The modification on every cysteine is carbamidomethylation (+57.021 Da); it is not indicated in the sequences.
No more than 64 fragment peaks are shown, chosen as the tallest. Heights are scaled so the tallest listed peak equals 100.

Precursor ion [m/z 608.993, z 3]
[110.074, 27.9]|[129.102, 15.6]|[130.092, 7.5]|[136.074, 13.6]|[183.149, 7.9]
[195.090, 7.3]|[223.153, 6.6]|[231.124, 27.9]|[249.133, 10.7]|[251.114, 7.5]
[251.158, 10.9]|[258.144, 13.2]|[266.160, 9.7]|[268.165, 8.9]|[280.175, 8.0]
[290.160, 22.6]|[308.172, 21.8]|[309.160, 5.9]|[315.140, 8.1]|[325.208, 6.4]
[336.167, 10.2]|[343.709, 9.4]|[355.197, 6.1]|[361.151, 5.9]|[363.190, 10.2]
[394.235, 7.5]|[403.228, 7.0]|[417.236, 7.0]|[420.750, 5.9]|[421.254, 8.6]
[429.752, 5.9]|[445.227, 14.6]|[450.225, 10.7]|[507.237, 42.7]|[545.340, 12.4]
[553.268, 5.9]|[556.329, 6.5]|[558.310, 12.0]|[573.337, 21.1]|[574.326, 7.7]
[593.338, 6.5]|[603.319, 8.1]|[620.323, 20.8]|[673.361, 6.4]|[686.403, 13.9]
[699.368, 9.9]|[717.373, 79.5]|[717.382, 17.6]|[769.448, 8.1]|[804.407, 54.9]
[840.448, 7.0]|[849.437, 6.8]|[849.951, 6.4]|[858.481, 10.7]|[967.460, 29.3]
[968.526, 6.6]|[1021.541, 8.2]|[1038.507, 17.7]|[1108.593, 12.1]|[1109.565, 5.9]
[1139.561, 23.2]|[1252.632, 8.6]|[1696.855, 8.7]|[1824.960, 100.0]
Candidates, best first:
1. KHGIHITAYSPLGSSEK, 0.99
Chemical formula: C81H129N23O25; Monoisotopic mass: 1823.9530 Da; Intensity explained: 60%
Ion assignments: {"363.19": "y3+", "450.23": "y4+", "507.24": "y5+", "620.32": "y6+", "717.38": "y7+", "804.41": "y8+", "967.46": "y9+", "1038.51": "y10+", "1139.56": "y11+", "1252.63": "y12+", "1696.86": "y16+", "266.16": "b2+", "686.40": "b6+", "343.71": "b6++", "394.24": "b7++", "858.48": "b8+", "429.75": "b8++", "1021.54": "b9+", "1108.59": "b10+", "603.32": "b11++", "129.10": "y1-H2O+", "258.14": "y2-H2O+", "699.37": "y7-H2O+", "249.13": "b2-NH3+", "769.45": "b7-H2O+", "420.75": "b8-H2O++", "1824.96": "precursor+", "268.17": "internal PLG", "308.17": "internal HGI", "355.20": "internal SPLG", "421.25": "internal GIHI", "445.23": "internal HGIH", "136.07": "immonium Y"}

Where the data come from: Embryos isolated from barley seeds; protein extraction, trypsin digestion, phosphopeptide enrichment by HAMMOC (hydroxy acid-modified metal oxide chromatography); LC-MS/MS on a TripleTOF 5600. Conditions of this sample: organism: Hordeum vulgare; material: seed embryo; extract: phosphopeptide enrichment (HAMMOC). Proteins were cut into peptides with trypsin. Spectra from TripleTOF 5600.